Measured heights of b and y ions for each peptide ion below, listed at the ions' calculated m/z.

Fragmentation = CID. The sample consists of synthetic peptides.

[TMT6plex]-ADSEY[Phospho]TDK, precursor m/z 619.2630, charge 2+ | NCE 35
262.140  0.29 [y2]
301.207  0.07 [b1]
303.612  0.08 [y4²⁺]
363.187  0.18 [y3]
368.133  0.04 [y5²⁺]
411.650  0.05 [y6²⁺]
416.234  1.00 [b2]
469.163  0.11 [y7²⁺]
503.266  0.22 [b3]
606.217  0.49 [y4]
632.309  0.70 [b4]
735.260  0.02 [y5]
822.292  0.74 [y6]
875.339  0.39 [b5]
937.319  0.10 [y7]
976.386  0.25 [b6]
1091.413  0.80 [b7]

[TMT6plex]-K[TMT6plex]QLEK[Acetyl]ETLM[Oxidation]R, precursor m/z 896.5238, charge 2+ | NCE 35
322.154  0.01 [y2]
418.221  0.02 [y6²⁺]
435.238  0.03 [y3]
536.286  0.38 [y4]
564.363  0.05 [b5²⁺]
587.428  0.55 [b1]
628.884  0.16 [b6²⁺]
665.329  0.09 [y5]
679.408  0.23 [b7²⁺]
715.487  0.23 [b2]
735.950  0.55 [b8²⁺]
809.468  0.34 [b9²⁺]
828.571  0.42 [b3]
835.434  0.74 [y6]
957.613  0.96 [b4]
964.477  0.09 [y7]
1077.561  0.15 [y8]
1127.719  0.27 [b5]
1205.620  0.21 [y9]
1256.761  1.00 [b6]
1357.809  0.14 [b7]
1470.893  0.14 [b8]
1617.929  0.26 [b9]

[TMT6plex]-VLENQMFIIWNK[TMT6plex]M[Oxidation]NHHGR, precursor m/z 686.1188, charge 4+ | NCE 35
232.140  0.03 [y2]
329.239  0.09 [b1]
369.199  0.06 [y3]
384.172  0.01 [y6²⁺]
413.551  0.04 [y8³⁺]
442.323  0.24 [b2]
475.577  0.07 [y9³⁺]
506.258  0.07 [y4]
513.272  0.15 [y10³⁺]
550.966  0.09 [y11³⁺]
562.801  0.09 [y7²⁺]
571.365  0.28 [b3]
599.989  0.26 [y12³⁺]
620.301  0.29 [y5]
643.669  0.31 [y13³⁺]
712.862  0.37 [y9²⁺]
724.370  0.07 [y15³⁺]
767.337  0.07 [y6]
769.404  0.76 [y10²⁺]
791.759  0.15 [b15³⁺]
805.079  0.07 [y17³⁺]
813.467  0.56 [b5]
825.946  0.75 [y11²⁺]
837.445  0.13 [b16³⁺]
899.480  1.00 [y12²⁺]
944.507  0.35 [b6]
965.000  0.31 [y13²⁺]
988.066  0.01 [b12²⁺]
1029.030  0.03 [y14²⁺]
1091.576  0.18 [b7]
1118.605  0.03 [b14²⁺]
1204.660  0.06 [b8]
1317.744  0.03 [b9]

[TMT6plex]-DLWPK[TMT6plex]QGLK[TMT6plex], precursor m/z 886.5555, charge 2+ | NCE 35
345.197  0.34 [b1]
376.276  0.45 [y1]
458.281  0.31 [b2]
489.360  0.14 [y2]
516.352  0.03 [y5²⁺]
546.381  0.13 [y3]
549.839  0.01 [b5²⁺]
564.879  0.43 [y6²⁺]
613.869  0.06 [b6²⁺]
642.379  0.12 [b7²⁺]
644.361  0.39 [b3]
657.919  0.27 [y7²⁺]
674.440  0.11 [y4]
698.921  0.15 [b8²⁺]
714.461  0.62 [y8²⁺]
741.413  0.08 [b4]
1031.698  0.07 [y5]
1098.671  0.07 [b5]
1128.750  1.00 [y6]
1226.730  0.08 [b6]
1283.751  0.04 [b7]
1314.830  0.14 [y7]
1396.835  0.13 [b8]
1427.914  0.14 [y8]

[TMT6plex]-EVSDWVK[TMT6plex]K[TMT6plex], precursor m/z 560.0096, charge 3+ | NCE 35
359.213  0.07 [b1]
367.270  0.05 [y2²⁺]
376.276  0.05 [y1]
416.805  0.05 [y3²⁺]
458.281  0.03 [b2]
509.844  1.00 [y4²⁺]
545.313  0.02 [b3]
610.874  0.05 [y6²⁺]
651.877  0.08 [b7²⁺]
660.340  0.78 [b4]
733.534  0.03 [y2]
846.419  0.03 [b5]
945.488  0.02 [b6]

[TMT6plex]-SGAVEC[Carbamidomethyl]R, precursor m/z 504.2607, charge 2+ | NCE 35
175.119  0.06 [y1]
282.134  0.04 [y4²⁺]
317.202  0.06 [b1]
317.652  0.09 [y5²⁺]
335.150  0.77 [y2]
374.224  0.05 [b2]
445.261  0.15 [b3]
464.192  0.09 [y3]
544.329  0.29 [b4]
563.261  0.02 [y4]
673.372  1.00 [b5]
691.319  0.09 [y6]
833.402  0.14 [b6]

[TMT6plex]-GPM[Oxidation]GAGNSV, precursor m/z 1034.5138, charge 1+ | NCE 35
384.244  0.02 [b2]
504.241  0.07 [y6]
531.280  0.34 [b3]
588.301  0.24 [b4]
651.277  0.02 [y7]
659.338  0.80 [b5]
716.360  0.24 [b6]
748.329  0.99 [y8]
830.403  1.00 [b7]
917.435  0.97 [b8]

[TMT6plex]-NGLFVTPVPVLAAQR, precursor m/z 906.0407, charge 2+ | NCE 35
344.213  0.13 [b1]
377.732  0.20 [y7²⁺]
401.235  0.20 [b2]
445.252  0.07 [y4]
514.319  0.40 [b3]
558.336  0.07 [y5]
657.404  0.20 [y6]
661.387  0.80 [b4]
734.438  0.20 [y14²⁺]
754.457  0.40 [y7]
760.456  0.67 [b5]
853.525  0.13 [y8]
861.503  0.73 [b6]
950.578  1.00 [y9]
1051.626  0.93 [y10]
1057.624  0.33 [b8]
1150.694  0.47 [y11]
1154.677  0.07 [b9]
1253.745  0.07 [b10]
1297.763  0.60 [y12]
1410.847  0.07 [y13]
1467.868  0.20 [y14]
1636.962  0.13 [b14]